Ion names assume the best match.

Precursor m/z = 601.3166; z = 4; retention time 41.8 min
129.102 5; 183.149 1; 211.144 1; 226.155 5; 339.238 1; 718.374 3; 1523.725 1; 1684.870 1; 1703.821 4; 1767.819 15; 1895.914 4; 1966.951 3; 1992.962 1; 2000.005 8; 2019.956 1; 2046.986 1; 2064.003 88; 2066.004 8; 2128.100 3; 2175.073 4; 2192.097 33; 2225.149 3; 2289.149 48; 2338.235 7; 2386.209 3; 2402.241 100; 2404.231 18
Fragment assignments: y6 (718.374), y13 (1523.725), y15 +PM(ox) (1767.819), y16 +K (1895.914), y17 +A (1966.951), y18 +P (2064.003), y19 +K (2192.097), y20 +P (2289.149), b2 +LP (211.144), b3 +K (339.238), b15 (1684.870), y15-CH4SO (1703.821), y18-CH4SO (2000.005), y18-NH3 (2046.986), y19-CH4SO (2128.100), y19-NH3 (2175.073), y20-CH4SO (2225.149), a2 (183.149), parent (2402.241), internal-PK (226.155)
Assignment: LPKPAKPM(ox)SQMRMATPMLMRA (40%) / LPKPAKPMSQMRM(ox)ATPMLMRA (25%) / LPKPAKPMSQM(ox)RMATPMLMRA (20%)
Positional isomers that this scan does not fully resolve.

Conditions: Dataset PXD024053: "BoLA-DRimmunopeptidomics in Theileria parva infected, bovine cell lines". The sample was prepared from Bos taurus. A protease was not used on the sample before the peptides were measured.